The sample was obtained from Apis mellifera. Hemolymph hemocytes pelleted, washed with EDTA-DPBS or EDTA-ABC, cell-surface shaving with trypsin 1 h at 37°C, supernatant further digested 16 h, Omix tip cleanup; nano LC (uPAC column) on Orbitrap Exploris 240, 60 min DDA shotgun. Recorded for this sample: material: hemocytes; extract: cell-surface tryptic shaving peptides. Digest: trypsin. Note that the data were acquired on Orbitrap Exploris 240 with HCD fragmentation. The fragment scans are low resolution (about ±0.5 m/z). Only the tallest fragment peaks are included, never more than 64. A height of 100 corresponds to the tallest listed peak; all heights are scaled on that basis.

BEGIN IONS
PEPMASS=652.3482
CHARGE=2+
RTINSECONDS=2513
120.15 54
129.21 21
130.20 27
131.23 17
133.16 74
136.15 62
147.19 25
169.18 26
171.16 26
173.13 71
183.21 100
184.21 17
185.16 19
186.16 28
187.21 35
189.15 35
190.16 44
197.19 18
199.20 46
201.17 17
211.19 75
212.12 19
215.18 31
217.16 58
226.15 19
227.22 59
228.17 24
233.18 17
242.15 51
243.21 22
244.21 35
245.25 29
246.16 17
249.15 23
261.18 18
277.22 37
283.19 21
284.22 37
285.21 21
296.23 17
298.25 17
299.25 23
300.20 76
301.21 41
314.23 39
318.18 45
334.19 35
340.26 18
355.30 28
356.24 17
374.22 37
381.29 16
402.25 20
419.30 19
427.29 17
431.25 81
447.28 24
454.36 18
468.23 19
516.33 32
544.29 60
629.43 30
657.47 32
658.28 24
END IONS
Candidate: SEPIYGIIIQGN
Estimated confidence: near certain
Alternative assignments: nothing close
Calculated mass: 1302.6820 Da | Mass error: -0.1 ppm | Explained intensity: 30% | Cleavages seen: 9 of 11 | Species: Apis mellifera | Cleavage: one end was not made by the enzyme | Order not fixed by the main ion series: S1-E2, Y5-G6
Assignments: 133.16: y1 | 190.16: y2 | 318.18: y3 | 431.25: y4 | 544.29: y5 | 657.47: y6 | 217.16: b2 | 314.23: b3 | 427.29: b4 | 300.20: y3-H2O | 296.23: b3-H2O | 189.15: a2 | 136.15: immonium Y